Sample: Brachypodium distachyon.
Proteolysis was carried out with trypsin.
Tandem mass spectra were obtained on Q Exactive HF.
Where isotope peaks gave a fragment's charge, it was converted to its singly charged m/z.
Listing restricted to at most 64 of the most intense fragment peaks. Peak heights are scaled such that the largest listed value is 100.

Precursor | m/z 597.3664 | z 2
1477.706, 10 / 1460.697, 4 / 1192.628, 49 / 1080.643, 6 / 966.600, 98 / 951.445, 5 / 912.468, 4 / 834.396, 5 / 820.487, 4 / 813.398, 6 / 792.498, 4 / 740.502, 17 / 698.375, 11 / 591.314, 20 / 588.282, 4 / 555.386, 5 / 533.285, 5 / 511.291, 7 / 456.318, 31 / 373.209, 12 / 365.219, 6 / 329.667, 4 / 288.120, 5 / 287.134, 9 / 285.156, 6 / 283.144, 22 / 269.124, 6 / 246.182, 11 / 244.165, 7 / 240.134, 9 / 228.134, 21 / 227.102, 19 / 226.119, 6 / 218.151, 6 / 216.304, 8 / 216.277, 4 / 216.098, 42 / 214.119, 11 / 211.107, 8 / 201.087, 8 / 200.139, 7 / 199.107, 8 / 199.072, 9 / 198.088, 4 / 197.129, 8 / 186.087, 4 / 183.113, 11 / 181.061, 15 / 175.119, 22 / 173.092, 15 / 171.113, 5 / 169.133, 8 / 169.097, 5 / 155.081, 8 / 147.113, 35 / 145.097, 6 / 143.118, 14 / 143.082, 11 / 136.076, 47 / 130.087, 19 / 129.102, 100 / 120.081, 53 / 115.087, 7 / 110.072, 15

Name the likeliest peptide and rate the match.
- INPEGKVPIVK: very strong

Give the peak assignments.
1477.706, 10 [n/a] / 1460.697, 4 [n/a] / 1192.628, 49 [n/a] / 1080.643, 6 [y(10)] / 966.600, 98 [y(9)] / 951.445, 5 [n/a] / 912.468, 4 [n/a] / 834.396, 5 [n/a] / 820.487, 4 [n/a] / 813.398, 6 [n/a] / 792.498, 4 [n/a] / 740.502, 17 [y(7)] / 698.375, 11 [n/a] / 591.314, 20 [n/a] / 588.282, 4 [n/a] / 555.386, 5 [y(5)] / 533.285, 5 [n/a] / 511.291, 7 [internal PEGKV] / 456.318, 31 [y(4)] / 373.209, 12 [n/a] / 365.219, 6 [n/a] / 329.667, 4 [n/a] / 288.120, 5 [n/a] / 287.134, 9 [n/a] / 285.156, 6 [n/a] / 283.144, 22 [n/a] / 269.124, 6 [n/a] / 246.182, 11 [y(2)] / 244.165, 7 [n/a] / 240.134, 9 [n/a] / 228.134, 21 [b(2)] / 227.102, 19 [n/a] / 226.119, 6 [n/a] / 218.151, 6 [n/a] / 216.304, 8 [n/a] / 216.277, 4 [n/a] / 216.098, 42 [n/a] / 214.119, 11 [n/a] / 211.107, 8 [b(2)-NH3] / 201.087, 8 [n/a] / 200.139, 7 [a(2)] / 199.107, 8 [n/a] / 199.072, 9 [n/a] / 198.088, 4 [n/a] / 197.129, 8 [n/a] / 186.087, 4 [n/a] / 183.113, 11 [n/a] / 181.061, 15 [n/a] / 175.119, 22 [n/a] / 173.092, 15 [n/a] / 171.113, 5 [n/a] / 169.133, 8 [n/a] / 169.097, 5 [n/a] / 155.081, 8 [n/a] / 147.113, 35 [y(1)] / 145.097, 6 [n/a] / 143.118, 14 [n/a] / 143.082, 11 [n/a] / 136.076, 47 [n/a] / 130.087, 19 [y(1)-NH3] / 129.102, 100 [y(1)-H2O] / 120.081, 53 [n/a] / 115.087, 7 [n/a] / 110.072, 15 [n/a]

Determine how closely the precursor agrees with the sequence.
The deviation from the calculated m/z of 597.3663 is +0.2 ppm.